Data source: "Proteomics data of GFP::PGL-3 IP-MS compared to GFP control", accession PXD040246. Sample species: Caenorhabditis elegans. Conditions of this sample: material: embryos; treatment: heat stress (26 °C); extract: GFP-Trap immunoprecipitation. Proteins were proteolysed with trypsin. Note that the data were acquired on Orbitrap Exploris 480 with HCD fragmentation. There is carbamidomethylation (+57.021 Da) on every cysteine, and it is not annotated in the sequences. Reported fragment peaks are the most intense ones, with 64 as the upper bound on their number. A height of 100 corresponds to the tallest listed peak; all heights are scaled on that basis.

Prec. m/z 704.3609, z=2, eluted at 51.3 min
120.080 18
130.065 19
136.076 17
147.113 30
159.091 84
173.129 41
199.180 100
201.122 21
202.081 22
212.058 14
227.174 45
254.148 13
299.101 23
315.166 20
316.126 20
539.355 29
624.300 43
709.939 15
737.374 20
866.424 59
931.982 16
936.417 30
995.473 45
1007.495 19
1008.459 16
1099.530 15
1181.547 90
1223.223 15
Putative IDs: {"IIWEEISDFQK": "99%"}
Chemical formula: C66H98N14O20 | Precursor error: -0.7 ppm | Explained intensity: 69% | Backbone bonds with an ion: 6 of 10 | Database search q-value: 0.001 | Organism: Caenorhabditis elegans
Matched peaks: 120.08 (imm. F) | 147.11 (y1) | 159.09 (imm. W) | 173.13 (internal IS-CO) | 199.18 (a2) | 201.12 (internal IS) | 227.17 (b2) | 316.13 (internal WE) | 624.30 (y5) | 737.37 (y6) | 866.42 (y7) | 995.47 (y8) | 1181.55 (y9)